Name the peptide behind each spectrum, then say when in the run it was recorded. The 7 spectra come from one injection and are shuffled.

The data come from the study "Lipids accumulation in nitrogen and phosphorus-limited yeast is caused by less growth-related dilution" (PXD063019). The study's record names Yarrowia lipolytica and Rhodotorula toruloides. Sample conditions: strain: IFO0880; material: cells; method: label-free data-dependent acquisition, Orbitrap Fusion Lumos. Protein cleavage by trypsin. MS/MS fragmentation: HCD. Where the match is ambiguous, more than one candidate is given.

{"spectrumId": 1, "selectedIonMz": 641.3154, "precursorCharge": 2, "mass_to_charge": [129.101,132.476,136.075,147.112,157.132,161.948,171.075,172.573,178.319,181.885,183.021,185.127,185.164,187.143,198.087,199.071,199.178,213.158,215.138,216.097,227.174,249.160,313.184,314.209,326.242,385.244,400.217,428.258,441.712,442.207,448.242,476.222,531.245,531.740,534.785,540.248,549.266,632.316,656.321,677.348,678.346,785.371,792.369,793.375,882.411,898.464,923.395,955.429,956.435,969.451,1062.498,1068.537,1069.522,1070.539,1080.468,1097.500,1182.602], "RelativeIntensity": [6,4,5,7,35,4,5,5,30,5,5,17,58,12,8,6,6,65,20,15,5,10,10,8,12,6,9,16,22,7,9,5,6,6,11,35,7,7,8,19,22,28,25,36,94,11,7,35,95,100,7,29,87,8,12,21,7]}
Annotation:
- 428.26: y4
- 656.32: y5 +C[Nethylmaleimide]
- 785.37: y6 +E
- 882.41: y7 +P
- 441.71: y7++
- 969.45: y8 +S
- 1097.50: y9 +Q
- 549.27: y9++
- 185.13: b2 +AL
- 313.18: b3 +Q
- 400.22: b4 +S
- 476.22: y8-H2O++
- 1080.47: y9-NH3
- 540.25: y9-H2O++
- 157.13: a2
- 632.32: precursor-H2O++
Top hit: ALQSPEC[Nethylmaleimide]PVGR 0.99
Recorded at 46.8 min

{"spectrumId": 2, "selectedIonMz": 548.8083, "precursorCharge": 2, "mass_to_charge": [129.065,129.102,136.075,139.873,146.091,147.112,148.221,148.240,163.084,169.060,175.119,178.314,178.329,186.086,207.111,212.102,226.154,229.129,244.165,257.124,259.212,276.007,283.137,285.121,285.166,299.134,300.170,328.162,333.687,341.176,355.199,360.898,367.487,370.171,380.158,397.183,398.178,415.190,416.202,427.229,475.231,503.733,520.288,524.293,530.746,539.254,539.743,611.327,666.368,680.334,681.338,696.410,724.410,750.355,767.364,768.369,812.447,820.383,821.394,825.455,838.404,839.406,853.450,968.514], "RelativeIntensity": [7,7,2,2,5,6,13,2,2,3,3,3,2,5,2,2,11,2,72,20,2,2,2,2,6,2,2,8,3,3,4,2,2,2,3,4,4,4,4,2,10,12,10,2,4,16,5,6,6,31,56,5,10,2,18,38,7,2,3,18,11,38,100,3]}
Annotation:
- 147.11: y1 +K
- 244.17: y2 +P
- 812.45: y8
- 129.07: b2 +GA
- 285.17: b3 +R
- 524.29: b6 +PAA
- 611.33: b7 +S
- 724.41: b8 +L
- 853.45: b9 +E
- 427.23: b9++
- 129.10: y1-H2O
- 226.15: y2-H2O
- 355.20: y3-H2O
- 696.41: a8
- 825.46: a9
Top hit: GARPAASLEPK 0.99
Recorded at 21.2 min

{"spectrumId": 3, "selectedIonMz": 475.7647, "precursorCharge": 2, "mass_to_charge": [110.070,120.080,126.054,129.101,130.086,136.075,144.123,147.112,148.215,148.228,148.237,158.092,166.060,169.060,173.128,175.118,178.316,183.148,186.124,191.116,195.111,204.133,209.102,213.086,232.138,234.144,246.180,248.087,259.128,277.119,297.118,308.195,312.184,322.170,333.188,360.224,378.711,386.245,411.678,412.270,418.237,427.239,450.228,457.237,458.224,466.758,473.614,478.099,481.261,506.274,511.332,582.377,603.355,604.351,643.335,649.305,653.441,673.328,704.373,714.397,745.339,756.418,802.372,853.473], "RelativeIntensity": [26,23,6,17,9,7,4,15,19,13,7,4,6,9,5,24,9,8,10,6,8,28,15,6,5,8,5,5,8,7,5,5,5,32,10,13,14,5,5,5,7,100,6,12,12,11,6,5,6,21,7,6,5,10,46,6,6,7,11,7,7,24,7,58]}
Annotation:
- 175.12: y1 +R
- 506.27: y4 +SLM
- 643.34: y5 +H
- 322.17: y5++
- 756.42: y6 +L
- 378.71: y6++
- 853.47: y7 +P
- 427.24: y7++
- 195.11: b2 +PP
- 308.20: b3 +L
- 158.09: y1-NH3
- 418.24: y7-H2O++
- 466.76: precursor-H2O++
- 110.07: Imm-H
Top hit: PPLHSLMR 0.98
Recorded at 34.7 min

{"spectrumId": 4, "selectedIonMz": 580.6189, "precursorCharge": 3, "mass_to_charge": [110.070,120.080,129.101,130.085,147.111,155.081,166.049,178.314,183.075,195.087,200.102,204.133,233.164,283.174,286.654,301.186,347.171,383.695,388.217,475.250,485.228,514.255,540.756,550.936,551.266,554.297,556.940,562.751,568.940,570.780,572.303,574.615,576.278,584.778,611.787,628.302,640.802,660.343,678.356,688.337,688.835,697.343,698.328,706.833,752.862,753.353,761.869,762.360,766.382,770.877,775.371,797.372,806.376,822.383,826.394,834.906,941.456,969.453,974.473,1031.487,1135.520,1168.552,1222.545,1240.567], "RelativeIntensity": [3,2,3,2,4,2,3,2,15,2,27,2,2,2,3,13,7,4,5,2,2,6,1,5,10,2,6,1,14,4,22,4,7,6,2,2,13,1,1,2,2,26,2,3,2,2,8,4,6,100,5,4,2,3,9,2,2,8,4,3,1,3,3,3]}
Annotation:
- 147.11: y1 +K
- 204.13: y2 +G
- 301.19: y3 +P
- 388.22: y4 +S
- 475.25: y5 +S
- 572.30: y6 +P
- 286.65: y6++
- 766.38: y8 +GH
- 383.70: y8++
- 576.28: y11++ +NRD
- 640.80: y12++ +E
- 697.34: y13++ +I
- 770.88: y14++ +F
- 514.26: y14+++
- 834.91: y15++ +Q
- 556.94: y15+++
- 200.10: b2 +AQ
- 347.17: b3 +F
- 974.47: b8
- 1031.49: b9 +G
- 1168.55: b10 +H
- 584.78: b10++
- 797.37: b15++
- 129.10: y1-H2O
- 130.09: y1-NH3
- 283.17: y3-H2O
- 554.30: y6-H2O
- 688.34: y13-H2O++
- 688.84: y13-NH3++
- 761.87: y14-H2O++
- 762.36: y14-NH3++
- 826.39: y15-NH3++
- 183.08: b2-NH3
- 574.62: precursor-H2O+++
- 155.08: int(PG)
- 195.09: int(GH)
- 110.07: Imm-H
- 120.08: Imm-F
Top hit: AQFIENRDGHPSSPGK 0.99
Recorded at 27.1 min

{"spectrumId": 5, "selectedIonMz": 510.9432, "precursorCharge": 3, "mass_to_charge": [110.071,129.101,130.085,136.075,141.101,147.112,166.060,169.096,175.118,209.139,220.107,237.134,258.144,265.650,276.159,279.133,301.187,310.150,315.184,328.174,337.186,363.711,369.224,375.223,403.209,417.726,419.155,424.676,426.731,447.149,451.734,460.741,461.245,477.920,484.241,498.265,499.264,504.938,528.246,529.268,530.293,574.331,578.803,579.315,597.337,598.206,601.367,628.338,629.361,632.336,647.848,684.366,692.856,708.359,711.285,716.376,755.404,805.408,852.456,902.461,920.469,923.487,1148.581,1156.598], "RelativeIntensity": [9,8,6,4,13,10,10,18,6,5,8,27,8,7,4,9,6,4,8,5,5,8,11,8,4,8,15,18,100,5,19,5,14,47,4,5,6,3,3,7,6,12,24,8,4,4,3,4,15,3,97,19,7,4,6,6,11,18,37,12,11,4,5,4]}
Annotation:
- 147.11: y1 +K
- 375.22: y3 +VE
- 708.36: y6 +AFD
- 805.41: y7 +P
- 403.21: y7++
- 902.46: y8 +P
- 451.73: y8++
- 579.32: y10++ +RV
- 647.85: y11++ +H
- 716.38: y12++ +H
- 477.92: y12+++
- 237.13: b2 +VH
- 530.29: b4 +HR
- 265.65: b4++
- 629.36: b5 +V
- 315.18: b5++
- 363.71: b6++ +P
- 1156.60: b10
- 578.80: b10++
- 628.34: b11++ +V
- 692.86: b12++ +E
- 129.10: y1-H2O
- 130.09: y1-NH3
- 258.14: y2-H2O
- 209.14: a2
- 601.37: a5
- 504.94: precursor-H2O+++
- 141.10: int(PA-CO)
- 169.10: int(PA)
- 528.25: int(PPAFD)
- 110.07: Imm-H
Top hit: VHHRVPPAFDVEK 0.99
Recorded at 28.4 min

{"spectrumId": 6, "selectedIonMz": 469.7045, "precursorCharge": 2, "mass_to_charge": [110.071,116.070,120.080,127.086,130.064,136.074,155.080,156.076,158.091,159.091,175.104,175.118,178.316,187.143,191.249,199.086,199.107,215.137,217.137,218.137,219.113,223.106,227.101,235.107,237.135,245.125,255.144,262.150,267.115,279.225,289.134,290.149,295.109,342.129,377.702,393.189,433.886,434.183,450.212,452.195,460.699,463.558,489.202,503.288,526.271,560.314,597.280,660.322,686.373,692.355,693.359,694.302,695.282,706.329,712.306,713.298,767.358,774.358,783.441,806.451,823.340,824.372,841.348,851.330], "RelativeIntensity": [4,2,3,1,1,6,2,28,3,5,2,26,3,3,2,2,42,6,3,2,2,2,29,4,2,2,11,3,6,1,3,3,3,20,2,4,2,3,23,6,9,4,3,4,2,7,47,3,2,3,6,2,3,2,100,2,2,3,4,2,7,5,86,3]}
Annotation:
- 175.12: y1 +R
- 262.15: y2 +S
- 393.19: y3 +M
- 450.21: y4 +G
- 597.28: y5 +F
- 712.31: y6 +D
- 841.35: y7 +E
- 227.10: b2 +PE
- 342.13: b3 +D
- 158.09: y1-NH3
- 245.13: y2-NH3
- 694.30: y6-H2O
- 695.28: y6-NH3
- 823.34: y7-H2O
- 199.11: a2
- 460.70: precursor-H2O++
- 120.08: Imm-F
Top hit: PEDFGMSR 0.99
Recorded at 31.8 min

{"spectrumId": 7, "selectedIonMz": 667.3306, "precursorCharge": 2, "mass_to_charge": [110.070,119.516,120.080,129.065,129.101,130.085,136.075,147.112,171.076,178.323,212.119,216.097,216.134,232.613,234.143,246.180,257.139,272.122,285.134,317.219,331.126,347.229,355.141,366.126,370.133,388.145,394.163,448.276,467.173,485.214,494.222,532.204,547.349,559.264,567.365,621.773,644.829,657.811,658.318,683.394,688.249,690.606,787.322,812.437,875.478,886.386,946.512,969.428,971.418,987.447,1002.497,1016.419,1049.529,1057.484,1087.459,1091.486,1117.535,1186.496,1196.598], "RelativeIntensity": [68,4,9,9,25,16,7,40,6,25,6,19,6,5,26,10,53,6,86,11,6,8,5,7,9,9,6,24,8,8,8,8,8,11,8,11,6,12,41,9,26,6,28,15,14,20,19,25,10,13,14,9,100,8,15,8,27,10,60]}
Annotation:
- 147.11: y1 +K
- 234.14: y2 +S
- 347.23: y3 +L
- 448.28: y4 +T
- 547.35: y5 +V
- 875.48: y9
- 946.51: y10 +A
- 1049.53: y11 +C
- 1196.60: y12 +F
- 285.13: b2 +HF
- 388.15: b3 +C
- 688.25: b7
- 787.32: b8 +V
- 394.16: b8++
- 886.39: b9 +V
- 987.45: b10 +T
- 494.22: b10++
- 129.10: y1-H2O
- 130.09: y1-NH3
- 216.13: y2-H2O
- 370.13: b3-H2O
- 969.43: b10-H2O
- 485.21: b10-H2O++
- 257.14: a2
- 658.32: precursor-H2O++
- 129.07: int(AG)
- 272.12: int(GDV)
- 110.07: Imm-H
- 120.08: Imm-F
Top hit: HFCAGGDVVTLSK 0.99
Recorded at 49.9 min